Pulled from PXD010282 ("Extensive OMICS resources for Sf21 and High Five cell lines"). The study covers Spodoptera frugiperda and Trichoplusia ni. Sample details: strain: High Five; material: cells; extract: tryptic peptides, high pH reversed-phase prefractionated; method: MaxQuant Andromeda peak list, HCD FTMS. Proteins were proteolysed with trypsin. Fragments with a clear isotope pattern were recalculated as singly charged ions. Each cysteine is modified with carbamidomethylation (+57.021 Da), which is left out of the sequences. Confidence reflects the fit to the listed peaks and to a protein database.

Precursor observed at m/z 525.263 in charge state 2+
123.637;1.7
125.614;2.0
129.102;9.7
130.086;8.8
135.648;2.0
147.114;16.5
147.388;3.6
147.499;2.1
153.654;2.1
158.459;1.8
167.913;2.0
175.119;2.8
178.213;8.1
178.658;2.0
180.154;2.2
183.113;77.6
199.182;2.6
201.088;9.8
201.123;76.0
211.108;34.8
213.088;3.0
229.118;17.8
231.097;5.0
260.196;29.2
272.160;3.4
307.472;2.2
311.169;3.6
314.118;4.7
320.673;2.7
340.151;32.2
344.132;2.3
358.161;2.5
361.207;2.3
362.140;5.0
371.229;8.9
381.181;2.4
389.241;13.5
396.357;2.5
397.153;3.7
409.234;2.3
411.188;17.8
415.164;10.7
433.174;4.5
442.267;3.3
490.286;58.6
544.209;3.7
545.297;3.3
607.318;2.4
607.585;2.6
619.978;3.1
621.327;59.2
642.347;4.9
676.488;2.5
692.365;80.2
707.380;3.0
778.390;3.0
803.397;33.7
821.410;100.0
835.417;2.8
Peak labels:
147.114 y1
260.196 y2
389.241 y3
490.286 y4
621.327 y5
311.169 y5 2+
692.365 y6
821.410 y7
229.118 b2
358.161 b3
129.102 y1-H2O
130.086 y1-NH3
371.229 y3-H2O
803.397 y7-H2O
211.108 b2-H2O
340.151 b3-H2O
411.188 b4-H2O
201.123 a2
201.088 EA internal
213.088 TE-H2O internal
231.097 TE internal
362.140 MTE internal
433.174 EAMT internal
Suggested sequence: EVEAMTELK, probability 0.99
Calculated monoisotopic mass: 1048.5111 Da
Bonds covered: 7 of 8
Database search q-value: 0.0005
From protein: Ecotropic viral integration site 5 ortholog isoform X1 (LOC113495583, A0A7E5VPF0)
Species: Trichoplusia ni
Order not fixed by the main ion series: E1-V2